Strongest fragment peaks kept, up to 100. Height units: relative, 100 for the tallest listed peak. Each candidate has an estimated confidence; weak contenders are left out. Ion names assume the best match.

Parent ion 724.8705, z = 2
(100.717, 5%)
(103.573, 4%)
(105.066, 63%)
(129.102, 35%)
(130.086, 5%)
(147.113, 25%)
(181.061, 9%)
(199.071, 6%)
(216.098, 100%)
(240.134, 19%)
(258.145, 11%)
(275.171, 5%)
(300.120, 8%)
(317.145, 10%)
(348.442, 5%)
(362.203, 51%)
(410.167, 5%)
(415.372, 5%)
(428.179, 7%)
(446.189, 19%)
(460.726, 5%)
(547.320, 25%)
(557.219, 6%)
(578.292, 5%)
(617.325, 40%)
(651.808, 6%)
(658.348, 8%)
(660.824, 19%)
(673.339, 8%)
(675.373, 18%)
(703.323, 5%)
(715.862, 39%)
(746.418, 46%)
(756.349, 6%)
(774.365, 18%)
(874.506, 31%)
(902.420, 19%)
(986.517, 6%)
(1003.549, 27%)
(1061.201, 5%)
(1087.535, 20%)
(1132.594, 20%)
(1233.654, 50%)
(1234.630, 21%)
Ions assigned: y1 +K 147.11, y2 +Q 275.17, y3 +S 362.20, y5 +GK 547.32, y6 +Q 675.37, y7 +A 746.42, y8 +K 874.51, y9 +E 1003.55, y10 +E 1132.59, y11 +T 1233.65, y11(2+) 617.33, b2 +SQ 216.10, b3 +T 317.15, b4 +E 446.19, b6 +EK 703.32, b7 +A 774.37, b8 +Q 902.42, b10 +GK 1087.54, y1-18 129.10, y1-17 130.09, y2-17 258.15, y6-17 658.35, y9-17 986.52, b2-17 199.07, b3-17 300.12, b4-18 428.18, b5-18 557.22, b7-18 756.35, precursor-18(2+) 715.86
What it could be:
  SQTEEKAQGKSQK, 0.99
PTMs: none
Elemental formula: C58H101N19O24
Precursor error: -0.2 ppm
Observed mass: 1447.726 Da

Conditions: Taxonomy: Homo sapiens. Experimental condition: material: ejaculated spermatozoa. Fragmentation method: HCD.